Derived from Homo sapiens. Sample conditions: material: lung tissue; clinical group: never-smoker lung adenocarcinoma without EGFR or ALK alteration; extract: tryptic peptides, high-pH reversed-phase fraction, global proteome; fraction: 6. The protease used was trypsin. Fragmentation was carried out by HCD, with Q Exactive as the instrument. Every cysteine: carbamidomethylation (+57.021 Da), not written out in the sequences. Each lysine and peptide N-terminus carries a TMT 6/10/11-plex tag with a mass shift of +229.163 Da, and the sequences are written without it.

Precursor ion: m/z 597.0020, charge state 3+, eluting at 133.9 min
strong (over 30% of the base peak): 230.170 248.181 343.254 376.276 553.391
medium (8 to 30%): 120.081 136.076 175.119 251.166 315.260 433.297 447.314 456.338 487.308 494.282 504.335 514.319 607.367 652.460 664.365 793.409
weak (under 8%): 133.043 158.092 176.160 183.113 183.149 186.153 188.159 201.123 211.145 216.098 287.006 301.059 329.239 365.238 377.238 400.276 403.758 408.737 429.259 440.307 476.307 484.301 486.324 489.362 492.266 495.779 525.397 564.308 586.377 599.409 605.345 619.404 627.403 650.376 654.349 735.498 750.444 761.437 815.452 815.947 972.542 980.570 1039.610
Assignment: IPLVTNEECQK
Match confidence: near certain, 99%
Chemical formula: C72[13C]8H135N17[15N]2O24S
Calculated mass: 1787.9857 Da
Mass error: -0.9 ppm
Interpreted peaks:
230.170 whole tag
376.276 y1
343.254 b1
553.391 b3
315.260 a1
664.365 y3
652.460 b4
504.335 y2
487.308 y2-NH3
793.409 y4
133.043 C(cam) immonium
440.307 b2
525.397 a3
735.498 b5-H2O
486.324 y2-H2O
654.349 int(PLVTNE)